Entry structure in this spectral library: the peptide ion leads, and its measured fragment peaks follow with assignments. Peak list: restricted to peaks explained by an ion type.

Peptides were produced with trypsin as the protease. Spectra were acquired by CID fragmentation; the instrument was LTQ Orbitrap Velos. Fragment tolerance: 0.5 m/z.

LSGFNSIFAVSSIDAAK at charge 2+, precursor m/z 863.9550
x: 404.19, intensity: 4, id: y4
x: 588.25, intensity: 7, id: b6-H2O
x: 604.32, intensity: 12, id: y6
x: 691.37, intensity: 52, id: y7
x: 692.37, intensity: 10, id: y7 isotope
x: 701.35, intensity: 12, id: b7-H2O
x: 719.39, intensity: 9, id: b7
x: 790.48, intensity: 25, id: y8
x: 791.48, intensity: 5, id: y8 isotope
x: 807.50, intensity: 4, id: y16++
x: 849.44, intensity: 5, id: b8-NH3
x: 919.47, intensity: 6, id: b9-H2O
x: 937.43, intensity: 4, id: b9
x: 1008.54, intensity: 100, id: y10
x: 1009.55, intensity: 27, id: y10 isotope
x: 1018.58, intensity: 9, id: b10-H2O
x: 1036.52, intensity: 13, id: b10
x: 1037.55, intensity: 5, id: b10 isotope
x: 1105.61, intensity: 3, id: b11-H2O
x: 1121.67, intensity: 16, id: y11
x: 1122.65, intensity: 6, id: y11 isotope
x: 1208.64, intensity: 15, id: y12
x: 1209.73, intensity: 6, id: y12 isotope
x: 1322.67, intensity: 13, id: y13
x: 1323.74, intensity: 6, id: b13
Confidence: 99%

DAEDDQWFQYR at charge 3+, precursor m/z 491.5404
x: 187.02, intensity: 9, id: b2
x: 307.24, intensity: 33, id: y4++
x: 316.11, intensity: 7, id: b3
x: 338.09, intensity: 25, id: y2 or b6++
x: 400.34, intensity: 38, id: y5++
x: 421.90, intensity: 16, id: b7-H2O++
x: 430.76, intensity: 54, id: b7++
x: 449.31, intensity: 5, id: y3-NH3
x: 466.29, intensity: 75, id: y3
x: 467.33, intensity: 11, id: y3 isotope
x: 504.49, intensity: 8, id: b8++
x: 546.23, intensity: 9, id: b5
x: 568.17, intensity: 6, id: b9++
x: 579.41, intensity: 19, id: y8++
x: 613.35, intensity: 100, id: y4
x: 614.34, intensity: 21, id: y4 isotope
x: 635.03, intensity: 12, id: y9-H2O++
x: 643.99, intensity: 56, id: y9++
x: 656.25, intensity: 8, id: b6-H2O
x: 674.27, intensity: 61, id: b6
x: 675.37, intensity: 10, id: b6 isotope
x: 799.45, intensity: 19, id: y5
x: 800.57, intensity: 6, id: y5 isotope
x: 842.40, intensity: 5, id: b7-H2O
x: 843.39, intensity: 5, id: b7-NH3
x: 860.37, intensity: 34, id: b7
x: 861.39, intensity: 9, id: b7 isotope
Confidence: 99%